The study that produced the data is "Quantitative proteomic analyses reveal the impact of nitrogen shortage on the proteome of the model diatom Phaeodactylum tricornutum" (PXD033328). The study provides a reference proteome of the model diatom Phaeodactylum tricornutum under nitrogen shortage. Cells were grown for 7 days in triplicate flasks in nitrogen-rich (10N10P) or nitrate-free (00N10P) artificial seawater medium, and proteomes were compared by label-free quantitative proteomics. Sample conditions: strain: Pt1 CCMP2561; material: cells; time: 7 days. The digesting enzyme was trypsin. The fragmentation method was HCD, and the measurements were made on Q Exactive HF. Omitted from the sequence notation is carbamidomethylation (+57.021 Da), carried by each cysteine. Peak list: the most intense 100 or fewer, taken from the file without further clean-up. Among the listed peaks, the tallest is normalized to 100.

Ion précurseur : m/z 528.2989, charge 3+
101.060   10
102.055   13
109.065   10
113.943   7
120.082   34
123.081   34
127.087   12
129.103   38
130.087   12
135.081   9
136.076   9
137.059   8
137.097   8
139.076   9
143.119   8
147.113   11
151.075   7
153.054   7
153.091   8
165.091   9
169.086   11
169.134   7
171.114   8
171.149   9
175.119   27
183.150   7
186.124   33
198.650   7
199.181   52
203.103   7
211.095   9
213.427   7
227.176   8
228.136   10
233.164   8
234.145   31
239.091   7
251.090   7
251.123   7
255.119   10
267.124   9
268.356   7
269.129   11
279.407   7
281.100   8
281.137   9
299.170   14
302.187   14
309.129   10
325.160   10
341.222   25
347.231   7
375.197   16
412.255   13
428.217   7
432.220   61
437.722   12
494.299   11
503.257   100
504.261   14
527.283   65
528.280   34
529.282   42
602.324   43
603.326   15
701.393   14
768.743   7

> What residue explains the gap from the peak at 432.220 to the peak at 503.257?
A residue mass of 71.037, that of alanine (A), matches the observed gap of 71.037.

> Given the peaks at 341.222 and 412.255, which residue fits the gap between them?
The interval measures 71.033 and matches alanine (A), residue mass 71.037.

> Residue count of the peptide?
15 residues long.

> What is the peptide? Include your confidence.
ILNALEVEVVAGAER 99%

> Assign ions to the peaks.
{"175.119": "y1 +R", "375.197": "y3 +AE", "432.220": "y4 +G", "503.257": "y5 +A", "602.324": "y6 +V", "701.393": "y7 +V", "227.176": "b2 +IL", "341.222": "b3 +N", "412.255": "b4 +A", "199.181": "a2", "228.136": "internal-VAG", "299.170": "internal-LNA", "428.217": "internal-NALE", "102.055": "Imm-E", "504.261": "y5 M+1", "603.326": "y6 M+1"}